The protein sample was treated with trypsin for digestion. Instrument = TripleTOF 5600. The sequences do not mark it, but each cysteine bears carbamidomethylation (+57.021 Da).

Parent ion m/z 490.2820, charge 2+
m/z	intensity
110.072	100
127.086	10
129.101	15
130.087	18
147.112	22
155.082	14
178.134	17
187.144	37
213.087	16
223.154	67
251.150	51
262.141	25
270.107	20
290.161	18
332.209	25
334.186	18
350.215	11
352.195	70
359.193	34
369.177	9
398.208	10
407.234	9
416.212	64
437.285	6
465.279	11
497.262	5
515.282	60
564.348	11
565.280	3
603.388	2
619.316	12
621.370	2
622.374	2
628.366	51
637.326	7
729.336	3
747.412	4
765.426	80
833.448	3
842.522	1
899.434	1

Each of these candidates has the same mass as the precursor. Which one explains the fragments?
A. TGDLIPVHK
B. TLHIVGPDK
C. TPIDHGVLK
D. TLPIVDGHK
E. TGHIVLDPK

B. Tally of matched b and y ions: 2 for A, 12 for B, 2 for C, 3 for D and 4 for E.

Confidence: near certain, 99%
Peak annotations:
ion	m/z
imm. H	110.072
y7	765.426
b3	352.195
int(LH-CO)	223.154
y4	416.212
y5	515.282
y6	628.366
int(LH)	251.150
a2	187.144
y3	359.193
y2	262.141
y1	147.112
int(GPD)	270.107
y1-NH3	130.087
b3-H2O	334.186
int(PD)	213.087
y1-H2O	129.101
int(GP)	155.082
b4	465.279
int(HIV)	350.215
b5	564.348
int(GP-CO)	127.086
y4-H2O	398.208
int(VGPD)	369.177
a4	437.285
y7-H2O	747.412
b8	833.448
b6	621.370